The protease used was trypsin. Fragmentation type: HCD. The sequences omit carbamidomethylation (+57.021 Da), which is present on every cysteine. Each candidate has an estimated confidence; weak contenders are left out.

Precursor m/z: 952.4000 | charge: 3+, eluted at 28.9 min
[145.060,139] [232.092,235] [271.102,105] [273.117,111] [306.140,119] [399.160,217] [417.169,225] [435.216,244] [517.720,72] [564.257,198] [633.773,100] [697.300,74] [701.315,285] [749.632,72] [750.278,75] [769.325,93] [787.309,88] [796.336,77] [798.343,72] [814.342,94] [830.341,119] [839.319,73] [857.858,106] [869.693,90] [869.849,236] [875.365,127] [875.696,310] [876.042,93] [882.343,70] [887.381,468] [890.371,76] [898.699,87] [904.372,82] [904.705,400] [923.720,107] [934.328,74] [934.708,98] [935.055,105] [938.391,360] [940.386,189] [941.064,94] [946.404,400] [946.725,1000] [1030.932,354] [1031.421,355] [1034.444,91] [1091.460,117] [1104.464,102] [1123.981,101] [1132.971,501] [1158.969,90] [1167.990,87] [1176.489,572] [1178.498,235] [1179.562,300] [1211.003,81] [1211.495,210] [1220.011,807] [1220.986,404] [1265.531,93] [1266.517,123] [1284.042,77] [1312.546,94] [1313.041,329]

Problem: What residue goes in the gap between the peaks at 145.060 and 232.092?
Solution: The difference is 87.032, which corresponds to serine (S), residue mass 87.032.

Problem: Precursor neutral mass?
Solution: By the relation M = (m/z − 1.00728) × 3, M is 2854.178 Da.

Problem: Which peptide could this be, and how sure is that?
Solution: SGSGQSSGFGQHGSGSGQSSGFGQ(deam)HESGSGK
Probability correct: 99%
Alternatives: -

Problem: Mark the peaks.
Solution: b2 (145.060), b3 (232.092), b4-H2O (271.102), internal SGQ (273.117), b5-H2O (399.160), b5 (417.169), y5 (435.216), y10^2 (517.720), y6 (564.257), y14^2 (697.300), y7 (701.315), y16^2 (769.325), b18-NH3^2 (787.309), b19-H2O^2 (830.341), y19^2 (869.849), y28^3 (875.365), y28^3 M+1 (875.696), y9 (887.381), y29^3 (904.372), y20^2 (938.391), precursor-H2O^3 (946.404), precursor-NH3^3 (946.725), y22^2 (1030.932), y10 (1034.444), y11 (1091.460), y23^2 (1104.464), y24-H2O^2 (1123.981), y24^2 (1132.971), y25-NH3^2 (1167.990), y25^2 (1176.489), y12 (1178.498), y26-NH3^2 (1211.495), y26^2 (1220.011), y13 (1265.531), y27^2 (1284.042), y28^2 (1312.546)